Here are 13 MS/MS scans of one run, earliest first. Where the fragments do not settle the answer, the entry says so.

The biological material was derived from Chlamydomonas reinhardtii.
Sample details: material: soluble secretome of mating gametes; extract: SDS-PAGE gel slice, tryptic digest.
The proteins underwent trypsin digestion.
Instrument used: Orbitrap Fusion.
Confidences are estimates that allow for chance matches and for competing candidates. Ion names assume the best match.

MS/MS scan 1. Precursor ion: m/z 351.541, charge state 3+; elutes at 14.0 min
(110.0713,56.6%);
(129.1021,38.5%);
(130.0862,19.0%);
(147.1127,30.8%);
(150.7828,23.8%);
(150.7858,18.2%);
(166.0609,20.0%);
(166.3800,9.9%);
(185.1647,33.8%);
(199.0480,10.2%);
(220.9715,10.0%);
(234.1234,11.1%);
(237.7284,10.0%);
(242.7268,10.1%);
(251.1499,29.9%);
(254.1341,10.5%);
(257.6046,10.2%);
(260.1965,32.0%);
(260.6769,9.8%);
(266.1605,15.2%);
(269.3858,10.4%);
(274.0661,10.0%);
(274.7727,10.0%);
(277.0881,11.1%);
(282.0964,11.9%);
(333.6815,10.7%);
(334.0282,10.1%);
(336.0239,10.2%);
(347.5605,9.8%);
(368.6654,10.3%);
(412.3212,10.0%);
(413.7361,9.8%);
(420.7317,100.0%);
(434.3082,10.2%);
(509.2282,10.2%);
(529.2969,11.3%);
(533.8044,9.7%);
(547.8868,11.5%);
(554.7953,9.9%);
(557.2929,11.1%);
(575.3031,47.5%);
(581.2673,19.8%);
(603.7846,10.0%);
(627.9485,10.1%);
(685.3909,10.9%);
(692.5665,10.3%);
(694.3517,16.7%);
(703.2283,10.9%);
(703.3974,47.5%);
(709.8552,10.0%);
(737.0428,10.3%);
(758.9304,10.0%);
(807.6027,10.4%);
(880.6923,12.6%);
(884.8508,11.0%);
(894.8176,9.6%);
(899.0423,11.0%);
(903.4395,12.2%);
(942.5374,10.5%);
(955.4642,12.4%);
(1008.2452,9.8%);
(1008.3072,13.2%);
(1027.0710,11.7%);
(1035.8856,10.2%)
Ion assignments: H immonium 110.07 | y1-H2O 129.10 | y1-NH3 130.09 | y1 147.11 | a2 185.16 | y2 260.20 | y7²⁺ 420.73 | y5-H2O 557.29 | y5 575.30 | y6-H2O 685.39 | y6 703.40
Sequence: VIHKGEEIK
Confidence: probable

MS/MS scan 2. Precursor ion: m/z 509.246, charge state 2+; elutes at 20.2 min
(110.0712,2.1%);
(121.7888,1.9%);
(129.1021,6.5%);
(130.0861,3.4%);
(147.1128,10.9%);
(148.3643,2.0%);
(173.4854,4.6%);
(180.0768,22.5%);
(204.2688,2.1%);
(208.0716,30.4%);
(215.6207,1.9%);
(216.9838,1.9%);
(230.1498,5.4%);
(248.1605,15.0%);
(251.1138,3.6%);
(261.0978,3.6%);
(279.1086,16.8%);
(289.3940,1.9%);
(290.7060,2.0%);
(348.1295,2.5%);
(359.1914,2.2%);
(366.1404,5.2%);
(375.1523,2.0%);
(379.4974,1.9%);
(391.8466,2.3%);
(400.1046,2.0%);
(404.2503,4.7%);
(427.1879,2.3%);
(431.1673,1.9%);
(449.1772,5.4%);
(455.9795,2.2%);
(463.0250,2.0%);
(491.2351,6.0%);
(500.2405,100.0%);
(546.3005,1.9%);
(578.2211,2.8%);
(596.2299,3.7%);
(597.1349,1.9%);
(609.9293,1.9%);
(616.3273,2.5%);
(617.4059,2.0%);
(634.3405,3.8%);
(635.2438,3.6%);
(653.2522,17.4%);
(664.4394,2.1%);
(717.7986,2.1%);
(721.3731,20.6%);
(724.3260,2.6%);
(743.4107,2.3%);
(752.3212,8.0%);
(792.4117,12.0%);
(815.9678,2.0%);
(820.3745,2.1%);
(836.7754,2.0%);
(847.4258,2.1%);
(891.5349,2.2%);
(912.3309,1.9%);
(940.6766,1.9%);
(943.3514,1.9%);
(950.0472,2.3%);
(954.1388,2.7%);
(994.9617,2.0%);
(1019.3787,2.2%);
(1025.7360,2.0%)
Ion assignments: no ion series assigned
Sequence: no peptide assigned

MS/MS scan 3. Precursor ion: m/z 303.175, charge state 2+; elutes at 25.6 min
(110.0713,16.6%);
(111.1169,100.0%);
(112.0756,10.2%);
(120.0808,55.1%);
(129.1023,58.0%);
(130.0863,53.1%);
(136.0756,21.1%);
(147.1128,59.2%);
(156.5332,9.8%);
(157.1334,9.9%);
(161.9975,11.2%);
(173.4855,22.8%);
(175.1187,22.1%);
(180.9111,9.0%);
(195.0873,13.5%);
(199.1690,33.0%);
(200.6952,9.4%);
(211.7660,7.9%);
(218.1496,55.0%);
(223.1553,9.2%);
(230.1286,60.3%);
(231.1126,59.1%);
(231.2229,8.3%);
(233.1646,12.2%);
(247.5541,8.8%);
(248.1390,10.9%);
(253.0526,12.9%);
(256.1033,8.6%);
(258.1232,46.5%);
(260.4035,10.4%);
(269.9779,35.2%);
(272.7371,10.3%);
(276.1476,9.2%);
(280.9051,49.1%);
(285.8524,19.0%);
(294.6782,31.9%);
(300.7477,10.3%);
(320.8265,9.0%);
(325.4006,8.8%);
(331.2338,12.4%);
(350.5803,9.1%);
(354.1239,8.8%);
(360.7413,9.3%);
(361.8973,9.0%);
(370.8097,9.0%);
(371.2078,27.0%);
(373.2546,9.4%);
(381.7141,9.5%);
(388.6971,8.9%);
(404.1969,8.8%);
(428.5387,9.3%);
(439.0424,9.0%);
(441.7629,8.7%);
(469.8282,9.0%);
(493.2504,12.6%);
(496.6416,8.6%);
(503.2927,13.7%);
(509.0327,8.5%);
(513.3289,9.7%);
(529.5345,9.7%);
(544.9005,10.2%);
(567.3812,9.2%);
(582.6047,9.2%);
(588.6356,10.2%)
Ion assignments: no ion series assigned
Sequence: not identified

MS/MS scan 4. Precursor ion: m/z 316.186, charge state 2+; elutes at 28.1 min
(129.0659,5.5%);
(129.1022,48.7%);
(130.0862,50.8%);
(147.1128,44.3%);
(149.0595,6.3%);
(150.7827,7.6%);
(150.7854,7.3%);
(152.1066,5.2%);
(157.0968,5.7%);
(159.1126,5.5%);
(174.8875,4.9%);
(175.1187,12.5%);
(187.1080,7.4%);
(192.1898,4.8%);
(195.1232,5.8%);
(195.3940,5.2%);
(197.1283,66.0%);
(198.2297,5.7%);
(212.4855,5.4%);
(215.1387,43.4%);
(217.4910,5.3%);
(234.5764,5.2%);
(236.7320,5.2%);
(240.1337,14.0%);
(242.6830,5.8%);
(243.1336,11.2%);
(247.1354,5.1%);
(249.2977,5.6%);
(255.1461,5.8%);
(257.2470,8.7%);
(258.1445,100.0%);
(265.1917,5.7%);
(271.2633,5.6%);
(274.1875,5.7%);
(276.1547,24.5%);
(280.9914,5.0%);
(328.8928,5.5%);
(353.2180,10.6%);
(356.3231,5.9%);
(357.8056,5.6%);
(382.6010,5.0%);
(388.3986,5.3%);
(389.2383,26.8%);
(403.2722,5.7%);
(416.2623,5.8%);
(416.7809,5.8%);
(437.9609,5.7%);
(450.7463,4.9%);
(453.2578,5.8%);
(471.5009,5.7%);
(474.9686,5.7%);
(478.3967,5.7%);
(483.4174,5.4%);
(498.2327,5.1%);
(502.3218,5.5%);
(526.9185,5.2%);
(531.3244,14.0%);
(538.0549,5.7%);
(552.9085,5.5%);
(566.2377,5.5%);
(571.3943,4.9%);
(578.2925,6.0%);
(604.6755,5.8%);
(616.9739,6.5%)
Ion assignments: no ion series assigned
Sequence: none found

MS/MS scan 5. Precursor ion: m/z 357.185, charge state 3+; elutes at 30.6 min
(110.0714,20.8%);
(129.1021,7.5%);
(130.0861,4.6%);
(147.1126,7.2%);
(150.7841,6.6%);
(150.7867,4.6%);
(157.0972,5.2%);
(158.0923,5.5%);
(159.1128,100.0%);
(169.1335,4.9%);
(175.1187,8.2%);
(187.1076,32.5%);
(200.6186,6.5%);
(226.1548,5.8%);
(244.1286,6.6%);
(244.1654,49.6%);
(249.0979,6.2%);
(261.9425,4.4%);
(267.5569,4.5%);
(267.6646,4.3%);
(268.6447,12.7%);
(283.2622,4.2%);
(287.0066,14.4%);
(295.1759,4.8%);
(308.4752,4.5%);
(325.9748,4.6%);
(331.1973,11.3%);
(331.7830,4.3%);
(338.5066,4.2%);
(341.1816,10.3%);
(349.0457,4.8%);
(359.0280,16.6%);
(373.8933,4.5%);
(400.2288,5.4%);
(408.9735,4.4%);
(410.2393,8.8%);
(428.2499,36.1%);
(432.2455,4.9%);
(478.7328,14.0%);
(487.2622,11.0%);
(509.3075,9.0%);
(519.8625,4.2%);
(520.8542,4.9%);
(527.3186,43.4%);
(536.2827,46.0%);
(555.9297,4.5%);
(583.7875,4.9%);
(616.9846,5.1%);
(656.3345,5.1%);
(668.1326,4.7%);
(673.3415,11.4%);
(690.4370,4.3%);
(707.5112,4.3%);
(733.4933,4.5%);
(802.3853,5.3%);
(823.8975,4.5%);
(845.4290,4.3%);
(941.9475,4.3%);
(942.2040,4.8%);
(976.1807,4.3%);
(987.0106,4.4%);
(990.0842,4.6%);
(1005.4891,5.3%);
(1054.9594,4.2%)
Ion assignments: H immonium 110.07 | y1-NH3 158.09 | y1 175.12 | y4²⁺ 268.64 | y8²⁺ 478.73 | y4 536.28 | y5 673.34 | y6 802.39
Sequence: LGPEHPYTR
Confidence: probable

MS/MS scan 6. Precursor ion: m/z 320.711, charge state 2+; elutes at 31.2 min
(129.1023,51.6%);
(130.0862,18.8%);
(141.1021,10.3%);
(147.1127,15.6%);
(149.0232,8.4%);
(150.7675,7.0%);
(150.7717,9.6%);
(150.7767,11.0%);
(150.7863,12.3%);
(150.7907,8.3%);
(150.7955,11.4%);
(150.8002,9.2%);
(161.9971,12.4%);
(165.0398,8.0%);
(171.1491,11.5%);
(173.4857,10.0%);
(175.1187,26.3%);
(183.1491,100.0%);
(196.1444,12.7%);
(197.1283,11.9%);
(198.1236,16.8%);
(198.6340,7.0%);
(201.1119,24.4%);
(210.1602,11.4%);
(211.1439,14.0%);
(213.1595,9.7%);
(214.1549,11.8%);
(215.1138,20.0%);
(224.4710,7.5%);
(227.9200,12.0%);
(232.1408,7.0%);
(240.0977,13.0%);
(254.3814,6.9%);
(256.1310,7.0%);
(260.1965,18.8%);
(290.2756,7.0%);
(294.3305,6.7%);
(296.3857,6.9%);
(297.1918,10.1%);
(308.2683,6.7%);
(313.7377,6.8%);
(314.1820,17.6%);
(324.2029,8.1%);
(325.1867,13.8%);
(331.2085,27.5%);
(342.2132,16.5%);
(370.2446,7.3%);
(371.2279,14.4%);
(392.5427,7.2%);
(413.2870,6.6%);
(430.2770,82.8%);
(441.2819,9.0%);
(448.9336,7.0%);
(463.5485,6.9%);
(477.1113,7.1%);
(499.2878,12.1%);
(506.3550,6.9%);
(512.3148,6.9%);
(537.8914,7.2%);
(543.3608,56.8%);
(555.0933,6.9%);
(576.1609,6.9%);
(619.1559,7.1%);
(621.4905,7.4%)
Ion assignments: no ion series assigned
Sequence: unknown

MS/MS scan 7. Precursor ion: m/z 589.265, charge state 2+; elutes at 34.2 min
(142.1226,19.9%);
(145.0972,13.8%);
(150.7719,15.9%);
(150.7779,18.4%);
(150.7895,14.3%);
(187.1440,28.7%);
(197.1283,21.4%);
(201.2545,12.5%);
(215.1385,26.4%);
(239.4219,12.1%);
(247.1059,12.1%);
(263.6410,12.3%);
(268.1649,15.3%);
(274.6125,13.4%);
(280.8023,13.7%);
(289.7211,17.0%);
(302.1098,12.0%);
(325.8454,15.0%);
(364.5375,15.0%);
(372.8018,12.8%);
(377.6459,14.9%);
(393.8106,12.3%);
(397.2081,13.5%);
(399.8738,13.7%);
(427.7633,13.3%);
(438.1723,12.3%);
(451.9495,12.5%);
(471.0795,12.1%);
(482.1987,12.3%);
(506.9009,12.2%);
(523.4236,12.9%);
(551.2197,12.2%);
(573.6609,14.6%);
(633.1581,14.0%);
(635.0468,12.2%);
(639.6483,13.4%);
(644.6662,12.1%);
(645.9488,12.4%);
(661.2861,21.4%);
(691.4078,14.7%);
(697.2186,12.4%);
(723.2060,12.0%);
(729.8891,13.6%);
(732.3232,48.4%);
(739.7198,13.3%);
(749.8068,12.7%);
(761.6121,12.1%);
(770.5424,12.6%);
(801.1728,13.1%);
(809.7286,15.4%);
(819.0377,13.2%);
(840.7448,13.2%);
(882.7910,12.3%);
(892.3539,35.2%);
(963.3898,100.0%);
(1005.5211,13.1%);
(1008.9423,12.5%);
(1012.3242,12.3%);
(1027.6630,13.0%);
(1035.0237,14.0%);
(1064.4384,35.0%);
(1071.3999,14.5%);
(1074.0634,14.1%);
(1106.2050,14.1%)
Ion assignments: no ion series assigned
Sequence: none found

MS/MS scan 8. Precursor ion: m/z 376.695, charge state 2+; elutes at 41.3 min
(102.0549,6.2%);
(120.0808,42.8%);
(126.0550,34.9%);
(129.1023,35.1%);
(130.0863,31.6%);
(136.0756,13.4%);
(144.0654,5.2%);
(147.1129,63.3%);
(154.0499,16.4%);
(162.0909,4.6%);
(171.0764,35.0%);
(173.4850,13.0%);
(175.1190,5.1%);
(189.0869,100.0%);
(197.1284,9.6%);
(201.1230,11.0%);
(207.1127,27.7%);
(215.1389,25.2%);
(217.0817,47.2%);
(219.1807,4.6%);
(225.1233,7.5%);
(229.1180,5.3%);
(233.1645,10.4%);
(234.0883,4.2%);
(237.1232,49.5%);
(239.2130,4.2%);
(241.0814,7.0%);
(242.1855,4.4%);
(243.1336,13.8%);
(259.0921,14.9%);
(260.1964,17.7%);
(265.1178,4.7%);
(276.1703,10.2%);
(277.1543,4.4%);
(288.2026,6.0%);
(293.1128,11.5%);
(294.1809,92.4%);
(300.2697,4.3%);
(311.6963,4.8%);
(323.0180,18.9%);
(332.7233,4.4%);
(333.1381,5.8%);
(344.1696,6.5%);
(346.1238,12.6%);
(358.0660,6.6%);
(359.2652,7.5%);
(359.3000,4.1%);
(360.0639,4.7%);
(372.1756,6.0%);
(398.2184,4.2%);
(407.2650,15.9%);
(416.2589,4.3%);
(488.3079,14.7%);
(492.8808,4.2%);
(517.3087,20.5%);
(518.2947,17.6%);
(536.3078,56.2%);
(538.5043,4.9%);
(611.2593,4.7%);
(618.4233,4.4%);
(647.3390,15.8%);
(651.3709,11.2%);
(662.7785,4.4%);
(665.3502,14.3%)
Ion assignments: no ion series assigned
Sequence: no peptide assigned

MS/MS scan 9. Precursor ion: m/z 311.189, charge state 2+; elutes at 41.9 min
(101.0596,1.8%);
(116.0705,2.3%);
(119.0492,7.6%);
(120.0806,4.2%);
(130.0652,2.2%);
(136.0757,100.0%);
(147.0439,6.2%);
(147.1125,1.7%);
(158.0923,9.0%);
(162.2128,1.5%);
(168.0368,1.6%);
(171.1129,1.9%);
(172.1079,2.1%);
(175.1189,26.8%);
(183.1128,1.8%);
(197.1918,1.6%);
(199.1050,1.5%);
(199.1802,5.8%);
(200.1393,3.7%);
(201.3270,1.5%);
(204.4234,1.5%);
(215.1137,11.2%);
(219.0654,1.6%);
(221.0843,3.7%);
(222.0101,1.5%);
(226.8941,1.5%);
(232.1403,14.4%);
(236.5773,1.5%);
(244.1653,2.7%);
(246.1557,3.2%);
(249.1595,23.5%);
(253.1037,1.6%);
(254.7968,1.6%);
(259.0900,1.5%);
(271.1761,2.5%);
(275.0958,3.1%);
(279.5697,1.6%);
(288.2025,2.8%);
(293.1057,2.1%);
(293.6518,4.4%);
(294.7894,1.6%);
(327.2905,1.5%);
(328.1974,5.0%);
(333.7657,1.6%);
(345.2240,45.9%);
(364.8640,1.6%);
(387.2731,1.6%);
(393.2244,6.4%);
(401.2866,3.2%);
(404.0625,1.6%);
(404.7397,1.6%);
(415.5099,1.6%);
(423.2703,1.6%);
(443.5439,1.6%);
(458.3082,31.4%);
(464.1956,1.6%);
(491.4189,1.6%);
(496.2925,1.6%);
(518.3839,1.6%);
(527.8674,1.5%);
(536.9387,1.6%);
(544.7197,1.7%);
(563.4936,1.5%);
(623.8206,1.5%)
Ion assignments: no ion series assigned
Sequence: no reliable match

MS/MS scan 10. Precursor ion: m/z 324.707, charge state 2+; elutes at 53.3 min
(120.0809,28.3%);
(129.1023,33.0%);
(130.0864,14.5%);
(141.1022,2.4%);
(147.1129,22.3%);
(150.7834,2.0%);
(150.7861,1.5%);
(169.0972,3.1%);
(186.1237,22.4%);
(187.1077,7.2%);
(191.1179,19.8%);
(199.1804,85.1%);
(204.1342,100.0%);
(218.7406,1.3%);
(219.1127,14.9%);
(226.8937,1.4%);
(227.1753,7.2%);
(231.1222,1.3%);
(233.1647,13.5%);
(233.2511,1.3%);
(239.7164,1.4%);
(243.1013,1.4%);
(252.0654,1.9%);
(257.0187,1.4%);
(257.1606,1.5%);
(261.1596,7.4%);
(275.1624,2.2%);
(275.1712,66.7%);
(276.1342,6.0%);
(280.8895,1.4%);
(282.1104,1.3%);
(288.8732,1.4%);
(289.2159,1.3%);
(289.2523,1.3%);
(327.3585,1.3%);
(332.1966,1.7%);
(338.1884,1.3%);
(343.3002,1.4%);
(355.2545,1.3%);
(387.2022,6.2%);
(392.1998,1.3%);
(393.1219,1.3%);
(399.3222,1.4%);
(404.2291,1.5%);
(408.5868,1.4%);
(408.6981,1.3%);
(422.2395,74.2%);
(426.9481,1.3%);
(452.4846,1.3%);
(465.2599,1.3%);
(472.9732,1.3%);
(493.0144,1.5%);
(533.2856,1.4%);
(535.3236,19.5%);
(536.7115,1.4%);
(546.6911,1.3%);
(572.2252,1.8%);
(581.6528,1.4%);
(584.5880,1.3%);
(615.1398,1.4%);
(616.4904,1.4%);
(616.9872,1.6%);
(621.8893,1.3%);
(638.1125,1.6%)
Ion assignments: no ion series assigned
Sequence: unknown

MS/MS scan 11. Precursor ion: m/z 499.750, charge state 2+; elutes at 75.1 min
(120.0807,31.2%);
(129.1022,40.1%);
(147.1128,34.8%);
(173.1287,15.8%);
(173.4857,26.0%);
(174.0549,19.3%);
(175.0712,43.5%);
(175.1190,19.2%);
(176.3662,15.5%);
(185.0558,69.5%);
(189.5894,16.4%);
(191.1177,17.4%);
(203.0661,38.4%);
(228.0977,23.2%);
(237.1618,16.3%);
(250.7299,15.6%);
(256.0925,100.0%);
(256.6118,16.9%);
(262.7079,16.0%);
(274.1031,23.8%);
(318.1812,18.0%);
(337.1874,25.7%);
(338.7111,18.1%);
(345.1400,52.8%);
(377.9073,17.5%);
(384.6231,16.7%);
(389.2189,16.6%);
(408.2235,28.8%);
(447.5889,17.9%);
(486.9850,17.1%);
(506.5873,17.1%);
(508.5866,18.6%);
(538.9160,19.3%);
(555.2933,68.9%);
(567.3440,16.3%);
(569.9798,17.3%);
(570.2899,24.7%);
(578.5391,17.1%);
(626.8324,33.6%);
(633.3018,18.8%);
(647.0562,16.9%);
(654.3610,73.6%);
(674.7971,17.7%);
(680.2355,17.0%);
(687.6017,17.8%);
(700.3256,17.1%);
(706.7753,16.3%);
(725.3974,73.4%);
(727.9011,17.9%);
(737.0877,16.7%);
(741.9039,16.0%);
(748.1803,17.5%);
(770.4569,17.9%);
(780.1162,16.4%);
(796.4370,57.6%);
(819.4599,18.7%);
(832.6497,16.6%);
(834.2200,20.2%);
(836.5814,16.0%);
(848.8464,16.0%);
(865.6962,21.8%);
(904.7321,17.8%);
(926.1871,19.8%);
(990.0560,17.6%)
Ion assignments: no ion series assigned
Sequence: no confident match

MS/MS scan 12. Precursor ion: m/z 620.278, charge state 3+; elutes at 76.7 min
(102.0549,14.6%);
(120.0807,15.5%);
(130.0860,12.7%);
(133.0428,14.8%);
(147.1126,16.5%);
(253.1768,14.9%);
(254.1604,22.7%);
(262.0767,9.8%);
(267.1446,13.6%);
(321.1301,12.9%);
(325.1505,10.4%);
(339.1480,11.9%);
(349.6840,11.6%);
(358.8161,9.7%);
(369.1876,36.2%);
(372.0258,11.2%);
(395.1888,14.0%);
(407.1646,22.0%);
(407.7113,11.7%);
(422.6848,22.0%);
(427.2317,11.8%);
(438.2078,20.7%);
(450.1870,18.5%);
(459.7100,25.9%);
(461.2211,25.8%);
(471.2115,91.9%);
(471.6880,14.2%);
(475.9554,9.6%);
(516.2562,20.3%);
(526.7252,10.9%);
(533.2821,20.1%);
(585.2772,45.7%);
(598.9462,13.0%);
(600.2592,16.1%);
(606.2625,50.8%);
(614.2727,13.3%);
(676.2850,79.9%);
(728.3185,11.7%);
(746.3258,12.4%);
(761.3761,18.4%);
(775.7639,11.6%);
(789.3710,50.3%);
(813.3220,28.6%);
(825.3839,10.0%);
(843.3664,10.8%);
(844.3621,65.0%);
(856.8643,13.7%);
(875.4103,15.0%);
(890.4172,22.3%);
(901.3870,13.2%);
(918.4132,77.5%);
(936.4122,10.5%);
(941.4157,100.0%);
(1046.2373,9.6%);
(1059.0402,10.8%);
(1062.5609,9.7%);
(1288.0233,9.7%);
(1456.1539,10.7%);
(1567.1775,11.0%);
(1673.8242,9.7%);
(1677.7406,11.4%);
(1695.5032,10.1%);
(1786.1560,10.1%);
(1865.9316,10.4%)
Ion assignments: no ion series assigned
Sequence: no confident match

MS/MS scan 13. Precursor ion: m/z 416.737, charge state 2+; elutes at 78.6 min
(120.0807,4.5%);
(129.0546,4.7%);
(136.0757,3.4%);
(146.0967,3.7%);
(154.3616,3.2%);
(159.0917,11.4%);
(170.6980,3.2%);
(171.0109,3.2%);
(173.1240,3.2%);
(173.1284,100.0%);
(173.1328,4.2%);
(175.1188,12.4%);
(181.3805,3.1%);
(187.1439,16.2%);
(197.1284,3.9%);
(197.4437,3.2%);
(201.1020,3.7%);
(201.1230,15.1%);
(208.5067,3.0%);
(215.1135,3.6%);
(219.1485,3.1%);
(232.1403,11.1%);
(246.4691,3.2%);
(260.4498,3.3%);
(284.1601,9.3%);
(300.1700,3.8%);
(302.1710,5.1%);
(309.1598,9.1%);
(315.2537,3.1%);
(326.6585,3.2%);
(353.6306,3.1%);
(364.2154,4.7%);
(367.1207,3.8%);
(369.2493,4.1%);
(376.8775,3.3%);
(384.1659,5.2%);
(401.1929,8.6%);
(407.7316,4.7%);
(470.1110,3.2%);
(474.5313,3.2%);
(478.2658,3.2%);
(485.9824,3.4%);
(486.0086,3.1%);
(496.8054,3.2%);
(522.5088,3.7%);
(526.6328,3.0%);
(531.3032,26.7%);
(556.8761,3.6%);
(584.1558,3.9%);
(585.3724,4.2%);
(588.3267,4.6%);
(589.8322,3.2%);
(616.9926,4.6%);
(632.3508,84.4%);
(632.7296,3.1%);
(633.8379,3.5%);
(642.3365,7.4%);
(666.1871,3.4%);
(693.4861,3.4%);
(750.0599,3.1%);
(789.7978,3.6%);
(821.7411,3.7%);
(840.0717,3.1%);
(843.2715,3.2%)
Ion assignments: no ion series assigned
Sequence: no confident match